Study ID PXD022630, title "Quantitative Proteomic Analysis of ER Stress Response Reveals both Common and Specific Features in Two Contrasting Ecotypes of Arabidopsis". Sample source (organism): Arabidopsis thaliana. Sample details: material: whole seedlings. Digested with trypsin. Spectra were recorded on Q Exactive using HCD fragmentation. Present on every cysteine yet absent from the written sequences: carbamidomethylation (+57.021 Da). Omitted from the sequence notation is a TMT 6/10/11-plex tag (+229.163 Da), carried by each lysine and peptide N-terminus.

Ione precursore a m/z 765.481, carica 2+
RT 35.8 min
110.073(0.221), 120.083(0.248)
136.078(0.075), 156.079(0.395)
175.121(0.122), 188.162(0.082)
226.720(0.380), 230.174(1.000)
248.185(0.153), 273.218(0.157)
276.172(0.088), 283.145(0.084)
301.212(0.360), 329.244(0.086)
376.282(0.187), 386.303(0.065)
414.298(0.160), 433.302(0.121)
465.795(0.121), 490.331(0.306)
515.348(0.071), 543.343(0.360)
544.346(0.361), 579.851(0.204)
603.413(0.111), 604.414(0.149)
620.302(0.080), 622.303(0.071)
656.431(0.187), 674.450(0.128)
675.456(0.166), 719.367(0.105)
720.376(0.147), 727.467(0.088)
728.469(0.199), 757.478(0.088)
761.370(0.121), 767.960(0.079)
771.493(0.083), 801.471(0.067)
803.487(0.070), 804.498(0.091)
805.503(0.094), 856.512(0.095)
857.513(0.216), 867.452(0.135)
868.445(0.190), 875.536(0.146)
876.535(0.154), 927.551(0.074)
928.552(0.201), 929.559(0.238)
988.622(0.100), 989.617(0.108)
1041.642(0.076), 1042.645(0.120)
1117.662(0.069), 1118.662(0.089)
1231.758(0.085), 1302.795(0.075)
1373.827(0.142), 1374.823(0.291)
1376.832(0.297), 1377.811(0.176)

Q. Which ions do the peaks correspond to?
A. 376.282 y1 +K, 433.302 y2 +G, 490.331 y3 +G, 603.413 y4 +I, 674.450 y5 +A, 301.212 b1 +A, 414.298 b2 +L, 543.343 b3 +E, 656.431 b4 +L, 727.467 b5 +A, 856.512 b6 +E, 927.551 b7 +A, 857.513 y7-NH3, 273.218 a1, 386.303 a2, 515.348 a3, 230.174 whole tag

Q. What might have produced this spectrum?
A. ALELAEAIGGK
Match confidence: secure
Alternative assignments: none found

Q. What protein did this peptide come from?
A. Bifunctional 3-dehydroquinate dehydratase/shikimate dehydrogenase, chloroplastic (EMB3004, Q9SQT8), residues 489 to 499; the same sequence is also encoded elsewhere (other genes: 2).

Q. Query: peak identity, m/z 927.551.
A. m/z: 927.551 | Ion: b7 | Description: the first 7 residues (ALELAEA), charge 1+

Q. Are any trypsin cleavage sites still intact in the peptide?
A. Zero missed sites.

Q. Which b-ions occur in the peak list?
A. b1, b2, b3, b4, b5, b6 and b7.